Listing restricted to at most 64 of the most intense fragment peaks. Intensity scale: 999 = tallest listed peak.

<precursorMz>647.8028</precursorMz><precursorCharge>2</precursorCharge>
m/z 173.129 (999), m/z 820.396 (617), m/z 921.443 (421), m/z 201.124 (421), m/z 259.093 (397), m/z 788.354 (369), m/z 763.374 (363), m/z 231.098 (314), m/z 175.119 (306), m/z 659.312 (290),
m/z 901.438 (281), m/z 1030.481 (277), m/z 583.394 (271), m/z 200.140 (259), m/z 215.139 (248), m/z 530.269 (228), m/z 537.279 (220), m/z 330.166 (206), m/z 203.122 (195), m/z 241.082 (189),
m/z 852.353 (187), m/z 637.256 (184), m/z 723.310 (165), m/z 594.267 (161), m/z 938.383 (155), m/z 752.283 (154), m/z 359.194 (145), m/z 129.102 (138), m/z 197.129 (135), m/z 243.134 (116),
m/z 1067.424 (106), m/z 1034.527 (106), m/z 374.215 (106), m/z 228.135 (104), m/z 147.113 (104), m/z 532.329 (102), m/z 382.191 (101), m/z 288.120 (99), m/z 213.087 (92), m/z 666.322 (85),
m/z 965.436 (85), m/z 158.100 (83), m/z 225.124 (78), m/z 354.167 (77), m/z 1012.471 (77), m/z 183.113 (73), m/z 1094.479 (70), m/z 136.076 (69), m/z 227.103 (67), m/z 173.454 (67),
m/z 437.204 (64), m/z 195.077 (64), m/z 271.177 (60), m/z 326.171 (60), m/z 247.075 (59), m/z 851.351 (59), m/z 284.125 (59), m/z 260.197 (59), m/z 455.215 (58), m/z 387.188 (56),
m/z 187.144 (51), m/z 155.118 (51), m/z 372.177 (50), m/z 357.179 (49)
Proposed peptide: SIELEEGNTM[Oxidation]R
Probability: 50%
Not ruled out: SIEIEEGNTM[Oxidation]R 50%
Precursor neutral mass: 1293.591 Da
Peaks accounted for, taking the likeliest candidate:
m/z 173.129 (999) = a2, m/z 820.396 (617) = none, m/z 921.443 (421) = none, m/z 201.124 (421) = b2, m/z 259.093 (397) = none, m/z 788.354 (369) = y7-CH4SO, m/z 763.374 (363) = none, m/z 231.098 (314) = none, m/z 175.119 (306) = y1, m/z 659.312 (290) = y6-CH4SO,
m/z 901.438 (281) = y8-CH4SO, m/z 1030.481 (277) = y9-CH4SO, m/z 583.394 (271) = none, m/z 200.140 (259) = none, m/z 215.139 (248) = none, m/z 530.269 (228) = y5-CH4SO, m/z 537.279 (220) = none, m/z 330.166 (206) = b3, m/z 203.122 (195) = none, m/z 241.082 (189) = none,
m/z 852.353 (187) = y7, m/z 637.256 (184) = none, m/z 723.310 (165) = y6, m/z 594.267 (161) = y5, m/z 938.383 (155) = none, m/z 752.283 (154) = none, m/z 359.194 (145) = none, m/z 129.102 (138) = none, m/z 197.129 (135) = none, m/z 243.134 (116) = none,
m/z 1067.424 (106) = none, m/z 1034.527 (106) = none, m/z 374.215 (106) = none, m/z 228.135 (104) = none, m/z 147.113 (104) = none, m/z 532.329 (102) = none, m/z 382.191 (101) = none, m/z 288.120 (99) = none, m/z 213.087 (92) = none, m/z 666.322 (85) = none,
m/z 965.436 (85) = y8, m/z 158.100 (83) = none, m/z 225.124 (78) = none, m/z 354.167 (77) = none, m/z 1012.471 (77) = none, m/z 183.113 (73) = b2-H2O, m/z 1094.479 (70) = y9, m/z 136.076 (69) = none, m/z 227.103 (67) = none, m/z 173.454 (67) = none,
m/z 437.204 (64) = none, m/z 195.077 (64) = none, m/z 271.177 (60) = none, m/z 326.171 (60) = none, m/z 247.075 (59) = none, m/z 851.351 (59) = none, m/z 284.125 (59) = none, m/z 260.197 (59) = none, m/z 455.215 (58) = none, m/z 387.188 (56) = none,
m/z 187.144 (51) = none, m/z 155.118 (51) = none, m/z 372.177 (50) = none, m/z 357.179 (49) = none
Apparently also in the isolation window: EELTGPEYAQR, 2+, precursor 646.81. Ions: 259.093 b2; 372.177 b3; 374.215 y3; 537.279 y4; 666.322 y5; 763.374 y6; 820.396 y7; 921.443 y8; 1034.527 y9

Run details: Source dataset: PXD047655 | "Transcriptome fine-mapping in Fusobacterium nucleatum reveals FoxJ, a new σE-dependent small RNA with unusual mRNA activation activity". The sample derives from Fusobacterium nucleatum subsp. nucleatum ATCC 23726. The protease used was trypsin. Instrument = Orbitrap Fusion; fragmentation = HCD.